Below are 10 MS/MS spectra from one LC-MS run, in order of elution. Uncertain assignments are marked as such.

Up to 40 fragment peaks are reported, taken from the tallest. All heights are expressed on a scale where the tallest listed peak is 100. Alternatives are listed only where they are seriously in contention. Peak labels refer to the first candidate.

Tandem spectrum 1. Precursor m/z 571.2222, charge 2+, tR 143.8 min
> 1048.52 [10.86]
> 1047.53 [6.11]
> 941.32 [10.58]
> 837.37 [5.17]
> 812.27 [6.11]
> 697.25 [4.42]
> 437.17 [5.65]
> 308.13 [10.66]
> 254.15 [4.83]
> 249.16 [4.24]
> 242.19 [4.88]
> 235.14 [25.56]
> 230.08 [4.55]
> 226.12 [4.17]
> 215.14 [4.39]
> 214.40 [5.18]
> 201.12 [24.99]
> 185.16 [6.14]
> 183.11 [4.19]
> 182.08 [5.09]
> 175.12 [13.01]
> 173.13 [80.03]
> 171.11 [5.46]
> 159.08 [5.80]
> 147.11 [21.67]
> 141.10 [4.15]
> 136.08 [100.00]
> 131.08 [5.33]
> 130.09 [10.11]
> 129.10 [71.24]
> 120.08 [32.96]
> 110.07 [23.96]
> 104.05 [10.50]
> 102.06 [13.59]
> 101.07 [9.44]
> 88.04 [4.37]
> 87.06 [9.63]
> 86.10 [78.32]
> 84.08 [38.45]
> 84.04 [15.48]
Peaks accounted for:
mz,ion
147.11,y1
308.13,y2
437.17,y3
697.25,y5
812.27,y6
941.32,y7
201.12,b2
129.10,y1-18
130.09,y1-17
183.11,b2-18
173.13,a2
84.04,immonium E-18
84.08,immonium K-17
86.10,immonium L/I
88.04,immonium D
102.06,immonium E
Best candidate: SLEDC[+58.0055]VEC[+58.0055]K
Confidence in the match: 99%
Cleavages seen: 6 of 8

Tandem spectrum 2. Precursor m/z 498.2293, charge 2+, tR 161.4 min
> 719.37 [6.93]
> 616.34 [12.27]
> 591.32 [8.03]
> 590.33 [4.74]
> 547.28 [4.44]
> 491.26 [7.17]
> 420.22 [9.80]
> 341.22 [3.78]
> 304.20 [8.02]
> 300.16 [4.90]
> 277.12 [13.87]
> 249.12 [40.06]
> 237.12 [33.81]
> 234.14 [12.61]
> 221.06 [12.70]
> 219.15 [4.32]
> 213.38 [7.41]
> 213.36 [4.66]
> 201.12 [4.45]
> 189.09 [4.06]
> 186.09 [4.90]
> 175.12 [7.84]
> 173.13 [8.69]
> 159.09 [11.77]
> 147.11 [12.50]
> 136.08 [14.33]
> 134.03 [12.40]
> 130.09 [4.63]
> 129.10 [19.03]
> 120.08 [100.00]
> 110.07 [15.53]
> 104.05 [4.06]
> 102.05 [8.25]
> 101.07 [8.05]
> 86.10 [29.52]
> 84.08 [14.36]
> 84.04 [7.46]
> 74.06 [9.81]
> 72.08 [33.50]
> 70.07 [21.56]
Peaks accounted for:
mz,ion
147.11,y1
591.32,y5
129.10,y1-18
130.09,y1-17
134.03,a1
221.06,a2
72.08,immonium V
84.08,immonium K-17
86.10,immonium L/I
Best candidate: C[+58.0055]SGVAC[+58.0055]LVK
Confidence in the match: 90%
Cleavages seen: 2 of 8

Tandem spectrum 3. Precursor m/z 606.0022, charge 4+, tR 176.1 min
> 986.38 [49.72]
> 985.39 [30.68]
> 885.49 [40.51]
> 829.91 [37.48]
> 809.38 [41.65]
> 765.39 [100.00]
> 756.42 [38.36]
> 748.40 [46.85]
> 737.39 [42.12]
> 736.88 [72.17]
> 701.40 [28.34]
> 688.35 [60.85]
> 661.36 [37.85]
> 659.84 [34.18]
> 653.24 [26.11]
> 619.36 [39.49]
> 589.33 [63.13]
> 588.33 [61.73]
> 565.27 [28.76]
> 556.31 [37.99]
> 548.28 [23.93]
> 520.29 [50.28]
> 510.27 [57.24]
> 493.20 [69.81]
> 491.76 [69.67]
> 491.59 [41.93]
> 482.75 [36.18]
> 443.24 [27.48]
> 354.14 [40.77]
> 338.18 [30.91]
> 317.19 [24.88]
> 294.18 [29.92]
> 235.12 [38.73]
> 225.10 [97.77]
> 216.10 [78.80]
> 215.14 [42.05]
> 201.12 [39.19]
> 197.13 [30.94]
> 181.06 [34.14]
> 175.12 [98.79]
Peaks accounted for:
mz,ion
294.18,y2
809.38,y6
216.10,b2
Best candidate: SQLEC[+58.0055]HSDQNM[+15.9949]HQAEEWFK
Confidence in the match: 60%
Also possible: something unlisted (confidence 40%)

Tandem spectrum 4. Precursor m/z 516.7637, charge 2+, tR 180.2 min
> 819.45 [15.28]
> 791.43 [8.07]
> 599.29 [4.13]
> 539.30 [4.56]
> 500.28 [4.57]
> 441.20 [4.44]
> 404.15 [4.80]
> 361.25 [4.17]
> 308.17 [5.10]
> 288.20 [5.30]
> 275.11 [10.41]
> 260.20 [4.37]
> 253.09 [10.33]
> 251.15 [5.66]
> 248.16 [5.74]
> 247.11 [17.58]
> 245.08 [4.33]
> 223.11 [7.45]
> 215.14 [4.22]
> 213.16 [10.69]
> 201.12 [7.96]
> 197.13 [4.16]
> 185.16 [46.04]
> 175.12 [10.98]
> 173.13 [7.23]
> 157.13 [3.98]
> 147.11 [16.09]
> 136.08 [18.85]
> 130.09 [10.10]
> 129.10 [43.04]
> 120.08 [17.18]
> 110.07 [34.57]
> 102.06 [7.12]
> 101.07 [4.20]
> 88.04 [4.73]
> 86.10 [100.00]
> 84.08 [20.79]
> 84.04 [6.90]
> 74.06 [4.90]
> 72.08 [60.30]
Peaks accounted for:
mz,ion
147.11,y1
260.20,y2
253.09,b2
129.10,y1-18
130.09,y1-17
88.04,a1
185.16,VL-28 internal
213.16,VL internal
72.08,immonium V
84.08,immonium K-17
86.10,immonium L/I
110.07,immonium H
120.08,immonium F
Best candidate: DHC[+58.0055]VLFLK
Confidence in the match: 90%
Cleavages seen: 3 of 7

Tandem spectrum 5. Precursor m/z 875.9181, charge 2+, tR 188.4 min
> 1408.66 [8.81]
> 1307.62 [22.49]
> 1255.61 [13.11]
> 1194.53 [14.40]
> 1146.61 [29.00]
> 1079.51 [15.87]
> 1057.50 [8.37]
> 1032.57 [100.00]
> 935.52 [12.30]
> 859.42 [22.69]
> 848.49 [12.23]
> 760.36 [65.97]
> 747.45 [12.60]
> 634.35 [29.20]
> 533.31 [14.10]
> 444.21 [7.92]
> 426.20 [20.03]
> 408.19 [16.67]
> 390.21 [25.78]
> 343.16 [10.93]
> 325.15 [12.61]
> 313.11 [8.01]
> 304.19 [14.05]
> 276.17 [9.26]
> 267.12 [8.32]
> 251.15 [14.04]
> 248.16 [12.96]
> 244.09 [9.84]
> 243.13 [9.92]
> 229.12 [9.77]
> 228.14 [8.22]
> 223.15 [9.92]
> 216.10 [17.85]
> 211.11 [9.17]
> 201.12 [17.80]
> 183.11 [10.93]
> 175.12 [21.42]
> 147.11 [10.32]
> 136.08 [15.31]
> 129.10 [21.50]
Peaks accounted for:
mz,ion
175.12,y1
533.31,y5
634.35,y6
747.45,y7
848.49,y8
935.52,y9
1032.57,y10
1146.61,y11
1307.62,y12
1408.66,y13
229.12,b2
343.16,b3
444.21,b4
211.11,b2-18
325.15,b3-18
426.20,b4-18
201.12,a2
216.10,NT internal
Best candidate: EVNTC[+58.0055]NPSTITGTLSR
Confidence in the match: 99%
Cleavages seen: 11 of 15

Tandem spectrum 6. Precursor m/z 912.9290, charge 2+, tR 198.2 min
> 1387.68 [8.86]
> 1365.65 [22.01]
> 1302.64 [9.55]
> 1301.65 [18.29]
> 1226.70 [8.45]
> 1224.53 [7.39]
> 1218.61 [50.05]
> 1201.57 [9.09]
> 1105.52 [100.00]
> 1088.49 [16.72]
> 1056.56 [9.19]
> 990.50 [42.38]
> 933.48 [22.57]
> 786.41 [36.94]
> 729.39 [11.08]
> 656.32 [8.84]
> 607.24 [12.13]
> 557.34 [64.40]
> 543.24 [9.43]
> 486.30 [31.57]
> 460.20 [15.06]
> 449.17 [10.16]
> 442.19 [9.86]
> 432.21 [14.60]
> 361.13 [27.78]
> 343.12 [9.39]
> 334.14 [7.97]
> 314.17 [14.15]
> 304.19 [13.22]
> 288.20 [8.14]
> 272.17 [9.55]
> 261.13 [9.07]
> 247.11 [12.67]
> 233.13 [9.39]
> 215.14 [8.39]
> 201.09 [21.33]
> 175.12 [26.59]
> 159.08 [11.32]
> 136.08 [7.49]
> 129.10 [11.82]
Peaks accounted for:
mz,ion
175.12,y1
288.20,y2
486.30,y4
557.34,y5
729.39,y7
786.41,y8
933.48,y9
990.50,y10
159.08,b2
361.13,b4
460.20,b5
607.24,b6
343.12,b4-18
442.19,b5-18
543.24,b6-64
656.32,b7-64
432.21,a5
215.14,TL internal
233.13,M[+15.9949]L-28 internal
247.11,VM[+15.9949] internal
261.13,M[+15.9949]L internal
449.17,SDVM[+15.9949] internal
Best candidate: ASSDVM[+15.9949]LNGFGGDAPTLR picked at isotope +1
Confidence in the match: 90%
Cleavages seen: 12 of 17

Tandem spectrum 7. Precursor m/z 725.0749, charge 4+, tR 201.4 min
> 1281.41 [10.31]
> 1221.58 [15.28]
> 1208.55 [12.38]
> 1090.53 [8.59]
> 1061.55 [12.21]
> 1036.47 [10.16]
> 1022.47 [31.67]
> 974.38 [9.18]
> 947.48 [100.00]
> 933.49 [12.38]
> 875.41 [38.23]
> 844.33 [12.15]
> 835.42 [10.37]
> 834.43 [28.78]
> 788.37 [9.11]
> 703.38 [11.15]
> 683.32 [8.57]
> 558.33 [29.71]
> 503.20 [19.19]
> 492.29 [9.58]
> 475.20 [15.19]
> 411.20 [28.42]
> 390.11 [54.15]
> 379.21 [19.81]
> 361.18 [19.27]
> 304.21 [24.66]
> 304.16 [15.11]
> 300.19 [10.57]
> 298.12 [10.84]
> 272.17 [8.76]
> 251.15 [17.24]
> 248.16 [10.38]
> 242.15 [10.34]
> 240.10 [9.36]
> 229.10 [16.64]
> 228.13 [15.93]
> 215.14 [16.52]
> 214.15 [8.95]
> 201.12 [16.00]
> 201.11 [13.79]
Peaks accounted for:
mz,ion
304.16,y2
361.18,y3
683.32,y6
844.33,y7
1281.41,y10
251.15,b2
379.21,b3
492.29,b4
703.38,b7
834.43,b8
933.49,b9
1061.55,b10
974.38,y16-17^2
Best candidate: IHQIGPGMVQQIQSVC[+58.0055]M[+15.9949]EC[+58.0055]QGHGER
Confidence in the match: 99%
Cleavages seen: 12 of 24

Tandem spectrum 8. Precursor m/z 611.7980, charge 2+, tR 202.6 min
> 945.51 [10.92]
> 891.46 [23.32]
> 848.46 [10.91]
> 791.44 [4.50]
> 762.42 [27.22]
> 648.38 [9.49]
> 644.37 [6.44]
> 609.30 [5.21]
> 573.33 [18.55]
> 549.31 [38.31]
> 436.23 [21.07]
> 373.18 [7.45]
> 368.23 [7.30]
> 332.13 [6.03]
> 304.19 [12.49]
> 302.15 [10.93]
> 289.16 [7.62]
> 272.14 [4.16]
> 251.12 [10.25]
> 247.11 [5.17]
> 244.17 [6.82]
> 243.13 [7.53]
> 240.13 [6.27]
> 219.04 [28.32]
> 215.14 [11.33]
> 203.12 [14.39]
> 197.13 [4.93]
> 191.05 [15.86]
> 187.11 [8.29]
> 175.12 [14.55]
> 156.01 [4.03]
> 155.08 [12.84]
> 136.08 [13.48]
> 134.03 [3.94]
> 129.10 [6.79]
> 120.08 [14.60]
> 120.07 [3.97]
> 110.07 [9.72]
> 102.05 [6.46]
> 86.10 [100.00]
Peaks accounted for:
mz,ion
175.12,y1
289.16,y2
436.23,y3
549.31,y4
648.38,y5
762.42,y6
891.46,y7
219.04,b2
332.13,b3
272.14,y2-17
191.05,a2
215.14,IE-28 internal
243.13,IE internal
86.10,immonium L/I
102.05,immonium E
120.08,immonium F
Best candidate: GC[+58.0055]IENVIFNR
Confidence in the match: 99%
Cleavages seen: 8 of 9; From protein: Contactin-associated protein 1 (CNTNAP1, U3F7V4)

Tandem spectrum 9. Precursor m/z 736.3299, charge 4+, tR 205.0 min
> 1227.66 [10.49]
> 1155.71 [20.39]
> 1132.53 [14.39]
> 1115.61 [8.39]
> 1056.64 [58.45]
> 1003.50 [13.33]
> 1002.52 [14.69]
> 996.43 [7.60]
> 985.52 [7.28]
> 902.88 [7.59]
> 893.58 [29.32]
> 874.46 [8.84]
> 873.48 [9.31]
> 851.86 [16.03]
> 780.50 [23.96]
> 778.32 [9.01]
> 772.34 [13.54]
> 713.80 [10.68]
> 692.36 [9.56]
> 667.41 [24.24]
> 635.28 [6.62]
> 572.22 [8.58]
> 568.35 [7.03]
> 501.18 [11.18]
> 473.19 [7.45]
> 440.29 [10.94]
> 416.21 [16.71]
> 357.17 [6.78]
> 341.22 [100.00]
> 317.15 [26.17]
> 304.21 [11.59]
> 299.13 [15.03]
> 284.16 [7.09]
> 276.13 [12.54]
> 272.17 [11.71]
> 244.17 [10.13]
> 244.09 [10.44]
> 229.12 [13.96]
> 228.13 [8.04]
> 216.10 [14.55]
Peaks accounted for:
mz,ion
635.28,y5
772.34,y6
996.43,y8
713.80,y12^2
778.32,y13^2
851.86,y14^2
284.16,b3-18
Best candidate: STLM[+15.9949]NTLFNTTFETEEASHHEAC[+58.0055]VR
Confidence in the match: 90%
Cleavages seen: 6 of 24
Probable second peptide in the scan: TSQVYLIVQVPPK (2+, m/z 736.43): y2 244.17, b3 317.15, y3 341.22, b4 416.21, y4 440.29, y5 568.35, y6 667.41, b6 692.36, y7 780.50, y8 893.58, y9 1056.64, y10 1155.71

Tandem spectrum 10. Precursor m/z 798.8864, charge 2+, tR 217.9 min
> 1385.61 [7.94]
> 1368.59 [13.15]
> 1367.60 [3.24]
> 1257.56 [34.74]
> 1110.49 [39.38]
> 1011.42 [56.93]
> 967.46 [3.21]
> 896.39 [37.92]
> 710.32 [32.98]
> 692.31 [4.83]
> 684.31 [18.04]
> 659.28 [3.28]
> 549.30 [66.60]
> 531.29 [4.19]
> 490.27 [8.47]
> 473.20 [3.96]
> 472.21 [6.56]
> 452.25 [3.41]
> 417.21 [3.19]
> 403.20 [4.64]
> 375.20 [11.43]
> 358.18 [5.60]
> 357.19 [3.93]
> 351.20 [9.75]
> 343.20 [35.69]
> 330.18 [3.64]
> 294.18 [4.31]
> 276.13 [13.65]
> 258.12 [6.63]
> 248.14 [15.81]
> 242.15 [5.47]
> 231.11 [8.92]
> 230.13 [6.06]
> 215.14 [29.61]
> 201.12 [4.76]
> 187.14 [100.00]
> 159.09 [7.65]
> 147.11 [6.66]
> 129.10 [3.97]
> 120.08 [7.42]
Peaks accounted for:
mz,ion
967.46,y8
201.12,a2
120.08,immonium F
Best candidate: DLNSSIDLQSFMAR
Confidence in the match: 60%
Also possible: something unlisted (confidence 40%)

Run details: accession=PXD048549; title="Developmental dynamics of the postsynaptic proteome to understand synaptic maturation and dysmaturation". Organisms in this study: Callithrix jacchus and Mus musculus. Conditions of this sample: health: normal; time: adult; extract: postsynaptic density fraction. The digestion used trypsin. Instrument: Q Exactive HF-X (fragmentation by HCD).